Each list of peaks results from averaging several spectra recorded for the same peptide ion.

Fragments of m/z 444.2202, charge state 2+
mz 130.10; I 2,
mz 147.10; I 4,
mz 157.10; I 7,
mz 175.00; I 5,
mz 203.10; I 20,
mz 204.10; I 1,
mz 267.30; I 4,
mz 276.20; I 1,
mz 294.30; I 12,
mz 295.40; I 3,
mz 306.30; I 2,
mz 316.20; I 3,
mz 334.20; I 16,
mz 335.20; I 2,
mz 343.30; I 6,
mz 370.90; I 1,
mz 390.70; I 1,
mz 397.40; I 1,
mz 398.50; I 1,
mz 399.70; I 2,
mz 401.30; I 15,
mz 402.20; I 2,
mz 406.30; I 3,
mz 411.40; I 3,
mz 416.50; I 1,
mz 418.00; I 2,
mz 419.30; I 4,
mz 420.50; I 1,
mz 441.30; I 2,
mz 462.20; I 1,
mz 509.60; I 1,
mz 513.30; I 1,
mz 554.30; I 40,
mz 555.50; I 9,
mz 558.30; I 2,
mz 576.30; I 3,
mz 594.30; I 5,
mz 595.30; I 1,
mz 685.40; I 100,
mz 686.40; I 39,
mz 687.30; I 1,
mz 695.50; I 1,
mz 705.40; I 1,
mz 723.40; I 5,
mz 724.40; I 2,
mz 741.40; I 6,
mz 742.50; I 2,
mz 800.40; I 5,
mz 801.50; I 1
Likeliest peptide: SDMIFFK (99%)
Chemical formula: C42H62N8O11S | Backbone bonds with an ion: 6 of 6 | From protein: Damage-control phosphatase SPAC806.04c (SPAC806.04c, Q9UT55) | Taxon: Schizosaccharomyces pombe | Order not fixed by the main ion series: none
Peak annotations:
147.10 → y1
175.00 → a2
203.10 → b2
294.30 → y2
316.20 → b3-H2O
334.20 → b3
343.30 → y5^2+
419.30 → a4
441.30 → y3
554.30 → y4
576.30 → b5-H2O
594.30 → b5
595.30 → b5 isotope
685.40 → y5
686.40 → y5 isotope
723.40 → b6-H2O
724.40 → b6-H2O isotope
741.40 → b6
742.50 → b6 isotope
800.40 → y6
801.50 → y6 isotope

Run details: Organism(s): Schizosaccharomyces pombe. Precursor fragmentation: CID. Fragment masses are of low resolution, good to about 0.5 m/z.